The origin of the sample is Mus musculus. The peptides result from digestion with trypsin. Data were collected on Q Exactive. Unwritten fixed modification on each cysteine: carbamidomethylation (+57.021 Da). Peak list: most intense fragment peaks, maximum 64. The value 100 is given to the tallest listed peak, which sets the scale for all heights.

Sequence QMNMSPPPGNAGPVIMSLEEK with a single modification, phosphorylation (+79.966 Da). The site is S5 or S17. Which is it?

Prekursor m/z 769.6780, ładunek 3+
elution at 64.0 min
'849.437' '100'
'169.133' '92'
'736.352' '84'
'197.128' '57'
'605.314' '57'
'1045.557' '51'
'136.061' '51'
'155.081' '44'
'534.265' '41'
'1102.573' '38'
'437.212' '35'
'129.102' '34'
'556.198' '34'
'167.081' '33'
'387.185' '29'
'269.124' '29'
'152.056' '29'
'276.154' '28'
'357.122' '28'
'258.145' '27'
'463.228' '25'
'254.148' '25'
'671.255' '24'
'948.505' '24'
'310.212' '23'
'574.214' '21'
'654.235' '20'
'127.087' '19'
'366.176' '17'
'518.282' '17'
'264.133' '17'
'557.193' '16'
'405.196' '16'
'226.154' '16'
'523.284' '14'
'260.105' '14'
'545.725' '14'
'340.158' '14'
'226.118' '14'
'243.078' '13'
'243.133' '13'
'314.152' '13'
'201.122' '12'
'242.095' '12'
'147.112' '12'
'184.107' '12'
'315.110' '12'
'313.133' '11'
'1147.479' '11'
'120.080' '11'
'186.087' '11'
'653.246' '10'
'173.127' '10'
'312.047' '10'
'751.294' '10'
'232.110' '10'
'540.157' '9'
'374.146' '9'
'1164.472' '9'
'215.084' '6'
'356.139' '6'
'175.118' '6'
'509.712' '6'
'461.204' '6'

The assignment to S5 agrees with y5 at 605.314, y6 at 736.352 and y7 at 849.437, while the assignment to S17 does not. The site of modification is S5; the peptide is QMNMS[+79.9663]PPPGNAGPVIMSLEEK.

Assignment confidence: almost certain
Fragment ions: 127.087 int PG-CO; 129.102 y1-H2O; 147.112 y1; 155.081 int PG; 169.133 int PV-CO; 173.127 int SL-CO; 186.087 int NA; 197.128 int PV; 201.122 int SL; 226.118 int AGP; 232.110 a2; 242.095 b2-H2O; 243.078 b2-NH3; 243.133 int LE; 254.148 int GPV; 258.145 y2-H2O; 260.105 b2; 269.124 int PGN; 276.154 y2; 310.212 int PVI; 340.158 int PGNA; 356.139 b3-H2O; 357.122 b3-NH3; 366.176 int PPGN; 374.146 b3; 387.185 y3-H2O; 405.196 y3; 437.212 int PPGNA; 461.204 int MSLE; 463.228 int PPPGN; 518.282 y4; 523.284 y9++; 534.265 int PPPGNA; 574.214 b5-H3PO4; 605.314 y5; 671.255 b6-H3PO4; 736.352 y6; 849.437 y7; 948.505 y8; 1045.557 y9; 1102.573 y10; 1164.472 b12-H3PO4